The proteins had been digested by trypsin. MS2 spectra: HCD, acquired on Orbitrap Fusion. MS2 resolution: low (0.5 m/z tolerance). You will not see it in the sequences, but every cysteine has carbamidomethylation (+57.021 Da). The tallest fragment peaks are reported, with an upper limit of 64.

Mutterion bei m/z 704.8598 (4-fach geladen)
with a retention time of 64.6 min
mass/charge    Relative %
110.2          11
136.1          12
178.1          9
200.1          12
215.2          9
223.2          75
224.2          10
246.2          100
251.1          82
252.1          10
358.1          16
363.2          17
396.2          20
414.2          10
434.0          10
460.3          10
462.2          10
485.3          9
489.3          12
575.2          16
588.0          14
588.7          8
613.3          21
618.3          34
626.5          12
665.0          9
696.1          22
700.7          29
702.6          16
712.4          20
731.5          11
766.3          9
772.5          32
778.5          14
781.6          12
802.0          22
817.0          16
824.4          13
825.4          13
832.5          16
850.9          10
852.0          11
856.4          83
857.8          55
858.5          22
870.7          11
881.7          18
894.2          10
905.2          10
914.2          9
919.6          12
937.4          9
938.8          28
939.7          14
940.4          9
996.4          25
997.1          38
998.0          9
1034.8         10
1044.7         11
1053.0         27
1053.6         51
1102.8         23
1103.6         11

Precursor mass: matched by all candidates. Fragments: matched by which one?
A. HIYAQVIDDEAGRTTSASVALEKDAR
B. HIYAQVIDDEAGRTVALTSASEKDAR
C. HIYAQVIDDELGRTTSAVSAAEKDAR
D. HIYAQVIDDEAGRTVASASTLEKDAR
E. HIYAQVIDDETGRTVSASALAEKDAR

Candidate D. Number of matched b and y ions: 28 for A, 28 for B, 26 for C, 34 for D and 26 for E.

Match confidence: 0.99
Ion assignments: 246.2: y2; 489.3: y4; 618.3: y5; 731.5: y6; 832.5: y7; 919.6: y8; 460.3: y8^2; 781.6: y15^2; 817.0: y16^2; 996.4: y19^2; 1053.0: y20^2; 1102.8: y21^2; 856.4: y24^3; 894.2: y25^3; 251.1: b2; 414.2: b3; 485.3: b4; 613.3: b5; 712.4: b6; 870.7: b16^2; 914.2: b17^2; 857.8: b24^3; 396.2: b3-H2O; 223.2: a2; 881.7: y17^2 or b25^3; 700.7: p-H2O^4; 136.1: immonium Y